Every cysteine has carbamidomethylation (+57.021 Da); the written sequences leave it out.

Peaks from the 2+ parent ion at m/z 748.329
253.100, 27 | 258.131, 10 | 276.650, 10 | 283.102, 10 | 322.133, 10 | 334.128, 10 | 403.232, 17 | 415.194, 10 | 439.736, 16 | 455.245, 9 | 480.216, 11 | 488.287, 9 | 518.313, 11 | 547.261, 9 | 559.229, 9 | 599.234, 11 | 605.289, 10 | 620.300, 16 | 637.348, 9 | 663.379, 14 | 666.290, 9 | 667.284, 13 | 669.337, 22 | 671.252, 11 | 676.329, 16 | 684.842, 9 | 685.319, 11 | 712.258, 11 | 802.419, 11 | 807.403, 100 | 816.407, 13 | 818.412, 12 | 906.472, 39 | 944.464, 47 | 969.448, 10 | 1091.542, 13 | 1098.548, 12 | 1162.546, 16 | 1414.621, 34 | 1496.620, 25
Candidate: WM(ox)AM(ox)GAFSPFYR - 90%
Modified residues: oxidation on M2 and oxidation on M4
Molecular formula: C70H94N16O17S2
Share of listed intensity explained: 18%
Protein match: Alpha-glucosidase (agl1, Q9C0Y4)
Observed mass: 1494.643 Da
Residues the ladder does not order: W1-M2, A3-M4, G5-A6, S8-R12
Fragment annotation: y8 944.464 | y5 669.337 | y10 1162.546 | y6 816.407 | y10-CH4SO 1098.548 | b2 334.128

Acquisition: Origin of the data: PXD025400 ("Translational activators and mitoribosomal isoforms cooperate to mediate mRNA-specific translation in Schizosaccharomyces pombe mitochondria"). The biological material was derived from Schizosaccharomyces pombe 927. Sample conditions: material: mitochondria; extract: anti-cMyc immunoprecipitate. Proteins were digested with trypsin. What were the spectra measured on? timsTOF Pro.